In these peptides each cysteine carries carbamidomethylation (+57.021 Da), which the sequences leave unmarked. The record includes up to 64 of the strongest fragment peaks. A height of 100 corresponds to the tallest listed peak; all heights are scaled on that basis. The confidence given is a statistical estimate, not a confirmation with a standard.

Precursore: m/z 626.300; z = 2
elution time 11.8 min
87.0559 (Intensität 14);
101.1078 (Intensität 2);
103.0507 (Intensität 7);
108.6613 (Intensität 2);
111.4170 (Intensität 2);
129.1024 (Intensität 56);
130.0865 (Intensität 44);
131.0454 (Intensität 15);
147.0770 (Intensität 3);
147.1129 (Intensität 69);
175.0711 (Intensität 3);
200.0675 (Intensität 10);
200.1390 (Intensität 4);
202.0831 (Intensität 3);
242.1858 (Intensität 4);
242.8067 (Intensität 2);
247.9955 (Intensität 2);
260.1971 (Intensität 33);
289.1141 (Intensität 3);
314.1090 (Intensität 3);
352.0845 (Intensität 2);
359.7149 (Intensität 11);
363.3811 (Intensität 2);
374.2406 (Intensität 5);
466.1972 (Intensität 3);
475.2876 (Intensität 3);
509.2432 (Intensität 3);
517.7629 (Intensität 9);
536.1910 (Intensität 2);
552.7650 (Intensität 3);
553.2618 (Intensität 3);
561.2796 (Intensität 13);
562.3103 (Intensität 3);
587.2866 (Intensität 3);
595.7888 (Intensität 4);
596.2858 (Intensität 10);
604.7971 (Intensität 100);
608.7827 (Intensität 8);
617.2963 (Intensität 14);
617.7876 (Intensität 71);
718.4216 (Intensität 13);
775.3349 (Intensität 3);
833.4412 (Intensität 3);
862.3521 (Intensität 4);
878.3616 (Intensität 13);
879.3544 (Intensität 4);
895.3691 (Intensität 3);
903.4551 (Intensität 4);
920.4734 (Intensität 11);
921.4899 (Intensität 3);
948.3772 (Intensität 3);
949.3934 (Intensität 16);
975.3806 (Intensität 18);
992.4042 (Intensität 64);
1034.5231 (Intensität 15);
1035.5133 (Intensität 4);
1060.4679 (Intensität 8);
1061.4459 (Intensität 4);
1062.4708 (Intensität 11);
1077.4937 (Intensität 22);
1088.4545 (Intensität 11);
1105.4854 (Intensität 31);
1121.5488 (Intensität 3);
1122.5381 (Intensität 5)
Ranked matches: {"[Carbamyl]-SSNSDRSTNLK": "99%"}
Modified residues: carbamylation on the N-terminus
Calculated mass: 1250.5851 Da
Cleavages seen: 9 of 10
From protein: Scaffold attachment factor B1 (SAFB, Q15424)
Position in protein: 504-514
Neutral mass: 1250.585 Da
Order not fixed by the main ion series: R6-S7
Ions assigned:
precursor-NH3(2+)	617.7876
y1	147.1129
b9	992.4042
y1-H2O	129.1024
y1-NH3	130.0865
y2	260.1971
b10	1105.4854
a10	1077.4937
b9-NH3	975.3806
y9	1034.5231
b1	131.0454
precursor-H2O(2+)	617.2963
imm N	87.0559
y6	718.4216
b8	878.3616
y10(2+)	561.2796
y8	920.4734
y6(2+)	359.7149
b10-NH3	1088.4545
b2-H2O	200.0675
y9(2+)	517.7629
a1	103.0507
y3	374.2406
y2-H2O	242.1858
y8-NH3	903.4551
y4	475.2876
y10-NH3(2+) iso1	553.2618
int(SN)	202.0831
y7	833.4412
b3-H2O	314.1090
y10-NH3(2+)	552.7650
int(SNS)	289.1141
y10	1121.5488
imm K	101.1078

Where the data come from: Source organism: Homo sapiens. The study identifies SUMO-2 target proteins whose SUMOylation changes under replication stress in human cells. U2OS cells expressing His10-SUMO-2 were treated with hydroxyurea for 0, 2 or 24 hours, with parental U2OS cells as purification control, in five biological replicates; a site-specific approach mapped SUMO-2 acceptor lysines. Experimental condition: strain: U2OS; treatment: hydroxyurea; time: 24 h; extract: His10-SUMO-2 conjugate purification (denaturing). The protease used was trypsin. The experiment used HCD for fragmentation.